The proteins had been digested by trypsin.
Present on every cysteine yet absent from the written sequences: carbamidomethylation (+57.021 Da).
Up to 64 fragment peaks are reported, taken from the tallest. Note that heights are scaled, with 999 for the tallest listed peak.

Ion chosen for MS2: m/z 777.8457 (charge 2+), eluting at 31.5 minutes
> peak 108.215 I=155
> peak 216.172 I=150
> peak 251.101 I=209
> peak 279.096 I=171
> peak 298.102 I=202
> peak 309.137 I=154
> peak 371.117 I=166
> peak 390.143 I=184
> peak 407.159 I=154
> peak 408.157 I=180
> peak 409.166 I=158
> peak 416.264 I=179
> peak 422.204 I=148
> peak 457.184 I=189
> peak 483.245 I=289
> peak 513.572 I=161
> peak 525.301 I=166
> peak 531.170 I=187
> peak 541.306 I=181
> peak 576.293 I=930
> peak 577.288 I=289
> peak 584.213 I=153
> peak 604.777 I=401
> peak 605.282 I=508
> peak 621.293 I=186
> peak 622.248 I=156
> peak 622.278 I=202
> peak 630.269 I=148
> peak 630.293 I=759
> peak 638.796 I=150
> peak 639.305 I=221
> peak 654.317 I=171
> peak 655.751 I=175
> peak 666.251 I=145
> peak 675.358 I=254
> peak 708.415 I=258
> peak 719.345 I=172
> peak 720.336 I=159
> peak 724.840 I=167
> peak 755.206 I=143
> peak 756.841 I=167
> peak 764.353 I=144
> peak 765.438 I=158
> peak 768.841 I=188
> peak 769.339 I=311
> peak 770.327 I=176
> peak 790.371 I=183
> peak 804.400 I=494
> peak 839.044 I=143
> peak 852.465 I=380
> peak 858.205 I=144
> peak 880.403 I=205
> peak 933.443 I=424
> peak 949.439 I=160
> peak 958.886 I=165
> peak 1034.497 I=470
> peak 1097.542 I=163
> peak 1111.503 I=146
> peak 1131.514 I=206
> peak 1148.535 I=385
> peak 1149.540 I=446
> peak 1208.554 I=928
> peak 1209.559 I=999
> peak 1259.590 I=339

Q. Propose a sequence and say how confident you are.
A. DYQNTEEVCQLR - 0.99

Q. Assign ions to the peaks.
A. 576.29 = y4+, 630.29 = y10-NH3++, 804.40 = y6+, 1034.50 = y8+, 1149.54 = y9+ isotope, 933.44 = y7+, 1148.54 = y9+, 1259.59 = y10-NH3+, 769.34 = parent-NH3++, 675.36 = y5+, 251.10 = a2+, 1131.51 = y9-NH3+, 768.84 = parent-H2O++, 416.26 = y3+, 279.10 = b2+, 720.34 = y11++, 622.25 = b5+, 407.16 = b3+, 638.80 = y10++

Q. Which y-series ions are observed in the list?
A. y3, y4, y5, y6, y7, y8, y9, y10 and y11.

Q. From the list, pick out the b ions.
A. b2, b3 and b5.

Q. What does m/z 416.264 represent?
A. The peak at m/z 416.264 is assigned to y3+, which represents the last 3 residues (QLR), charge 1+.